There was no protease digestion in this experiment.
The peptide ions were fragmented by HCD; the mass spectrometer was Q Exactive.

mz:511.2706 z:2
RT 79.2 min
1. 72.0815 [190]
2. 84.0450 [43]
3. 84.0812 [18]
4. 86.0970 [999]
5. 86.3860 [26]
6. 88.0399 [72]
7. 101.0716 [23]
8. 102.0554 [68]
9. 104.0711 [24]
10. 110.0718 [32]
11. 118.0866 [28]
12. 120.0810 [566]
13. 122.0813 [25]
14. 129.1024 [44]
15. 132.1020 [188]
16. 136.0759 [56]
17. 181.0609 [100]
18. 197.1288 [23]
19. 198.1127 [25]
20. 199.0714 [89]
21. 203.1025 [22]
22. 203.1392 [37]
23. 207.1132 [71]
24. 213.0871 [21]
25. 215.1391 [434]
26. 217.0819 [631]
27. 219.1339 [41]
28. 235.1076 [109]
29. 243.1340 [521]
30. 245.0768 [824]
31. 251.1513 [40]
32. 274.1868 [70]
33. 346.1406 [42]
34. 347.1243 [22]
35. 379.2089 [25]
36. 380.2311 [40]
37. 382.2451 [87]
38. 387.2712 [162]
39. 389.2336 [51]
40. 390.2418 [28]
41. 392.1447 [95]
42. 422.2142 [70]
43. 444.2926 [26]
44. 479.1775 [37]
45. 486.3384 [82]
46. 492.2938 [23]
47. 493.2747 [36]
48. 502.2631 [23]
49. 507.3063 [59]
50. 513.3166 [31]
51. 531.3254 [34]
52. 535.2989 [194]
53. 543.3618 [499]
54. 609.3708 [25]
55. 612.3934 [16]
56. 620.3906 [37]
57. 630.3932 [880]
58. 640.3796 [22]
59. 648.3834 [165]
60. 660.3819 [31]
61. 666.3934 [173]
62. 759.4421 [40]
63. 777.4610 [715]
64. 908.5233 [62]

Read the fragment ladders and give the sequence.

A neutral mass of 1020.527 Da follows from the precursor at m/z 511.2706 with charge 2+.

y ladder, read from the C-terminal end, beginning with water plus a proton (19.018):
y1 118.0866: +99.0688 = V
y2 274.1868: +156.1002 = R
y3 387.2712: +113.0844 = L/I
y4 486.3384: +99.0672 = V
y5 543.3618: +57.0234 = G
y6 630.3932: +87.0314 = S
y7 777.4610: +147.0678 = F
Difference between MH+ and the last y ion: 244.07 = a gap that may be D + E, or M(+15.99) + P (this step gives no order)

The b series goes from the N-terminus, and its starting value is a proton (1.007):
b2 245.0768: +244.0695 = a gap that may be D + E, or M(+15.99) + P (this step gives no order)
b3 392.1447: +147.0679 = F
b4 479.1775: +87.0328 = S

Partial sequence: {244.0695}FSGVLRV. Any L could be I.

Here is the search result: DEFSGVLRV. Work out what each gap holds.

The gap of 244.0695 is DE, calculated 244.070.
Total: 1020.524 Da calculated, 1020.527 Da from the precursor.

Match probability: 0.99
Fragment assignments: imm(V) at 72.08, imm(E-H2O) at 84.05, imm(L/I) at 86.10, a1 at 88.04, imm(E) at 102.06, y1 at 118.09, imm(F) at 120.08, FS-CO internal at 207.11, a2 at 217.08, FS internal at 235.11, b2 at 245.08, y2 at 274.19, y7-H2O 2+ at 380.23, y3 at 387.27, y7 2+ at 389.23, b3 at 392.14, b4 at 479.18, y4 at 486.34, precursor-H2O 2+ at 502.26, y5 at 543.36, y6 at 630.39, y7 at 777.46
Likely also present: IEIGVQHIL/2 at m/z 511.31, with y1 at 132.10, b2 at 243.13, y3 at 382.25, y5 at 609.37, y6 at 666.39, y8 at 908.52